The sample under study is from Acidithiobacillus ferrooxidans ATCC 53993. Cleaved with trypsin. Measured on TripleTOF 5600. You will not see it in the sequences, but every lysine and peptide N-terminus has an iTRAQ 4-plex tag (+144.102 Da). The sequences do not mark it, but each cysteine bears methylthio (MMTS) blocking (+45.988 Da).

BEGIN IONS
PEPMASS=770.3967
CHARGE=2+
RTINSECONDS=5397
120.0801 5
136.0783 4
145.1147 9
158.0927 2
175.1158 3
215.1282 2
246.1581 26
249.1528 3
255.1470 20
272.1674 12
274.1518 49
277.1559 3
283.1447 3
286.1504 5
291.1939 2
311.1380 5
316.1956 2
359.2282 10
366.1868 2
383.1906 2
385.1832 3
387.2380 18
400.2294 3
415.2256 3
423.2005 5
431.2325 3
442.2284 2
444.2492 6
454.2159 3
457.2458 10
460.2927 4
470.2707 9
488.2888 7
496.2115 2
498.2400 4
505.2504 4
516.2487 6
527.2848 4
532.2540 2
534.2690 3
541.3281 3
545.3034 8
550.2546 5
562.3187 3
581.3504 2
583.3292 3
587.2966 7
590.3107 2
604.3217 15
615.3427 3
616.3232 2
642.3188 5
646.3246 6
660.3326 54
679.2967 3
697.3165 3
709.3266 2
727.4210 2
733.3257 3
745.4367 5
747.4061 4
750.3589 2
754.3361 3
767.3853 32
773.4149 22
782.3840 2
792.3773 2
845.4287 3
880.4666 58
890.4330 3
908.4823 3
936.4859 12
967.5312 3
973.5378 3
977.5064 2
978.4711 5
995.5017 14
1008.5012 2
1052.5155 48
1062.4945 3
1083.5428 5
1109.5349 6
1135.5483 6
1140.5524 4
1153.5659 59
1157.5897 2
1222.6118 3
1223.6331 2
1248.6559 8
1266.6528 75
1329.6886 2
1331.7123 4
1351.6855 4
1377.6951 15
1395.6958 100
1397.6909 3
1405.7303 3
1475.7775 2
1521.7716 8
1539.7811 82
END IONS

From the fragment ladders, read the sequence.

The neutral mass is 1538.779 Da for the 2+ precursor at m/z 770.3967.

From a start of water plus a proton (19.018), the y ions read from the C-terminal end:
y1 175.1158: +156.0980 = R
y2 272.1674: +97.0516 = P
y3 400.2294: +128.0620 = Q
y4 457.2458: +57.0164 = G
y5 604.3217: +147.0759 = F
y6 767.3853: +163.0636 = Y
y7 880.4666: +113.0813 = L/I
y8 995.5017: +115.0351 = D
y9 1052.5155: +57.0138 = G
y10 1153.5659: +101.0504 = T
y11 1266.6528: +113.0869 = L/I
Last y ion to whole peptide (MH+): 273.13 = E with the terminal +144.10

Reading the b ions from the N-terminus, with a proton (1.007) as the start:
b1 274.1518: +273.1445 = E with the terminal +144.10
b2 387.2380: +113.0862 = L/I
b3 488.2888: +101.0508 = T
b4 545.3034: +57.0146 = G
b5 660.3326: +115.0292 = D
b6 773.4149: +113.0823 = L/I
b7 936.4859: +163.0710 = Y
b8 1083.5428: +147.0569 = F
b9 1140.5524: +57.0096 = G
From the final b ion to the whole peptide (MH+ minus water): 381.22 = an open gap

The match is ELTGDIYFGQPR (calculated mass 1538.785 Da). Note that the steps do not separate L from I.

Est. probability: 0.99
Assignments: 120.08: F immonium | 136.08: Y immonium | 158.09: y1-NH3 | 175.12: y1 | 246.16: a1 | 255.15: y2-NH3 | 272.17: y2 | 274.15: b1 | 277.16: internal IY | 283.14: internal YF-CO | 311.14: internal YF | 387.24: b2 | 400.23: y3 | 457.25: y4 | 460.29: a3 | 470.27: b3-H2O | 488.29: b3 | 527.28: b4-H2O | 545.30: b4 | 587.30: y5-NH3 | 604.32: y5 | 642.32: b5-H2O | 660.33: b5 | 750.36: y6-NH3 | 767.39: y6 | 773.41: b6 | 880.47: y7 | 908.48: a7 | 936.49: b7 | 978.47: y8-NH3 | 995.50: y8 | 1052.52: y9 | 1083.54: b8 | 1135.55: y10-H2O | 1140.55: b9 | 1153.57: y10 | 1248.66: y11-H2O | 1266.65: y11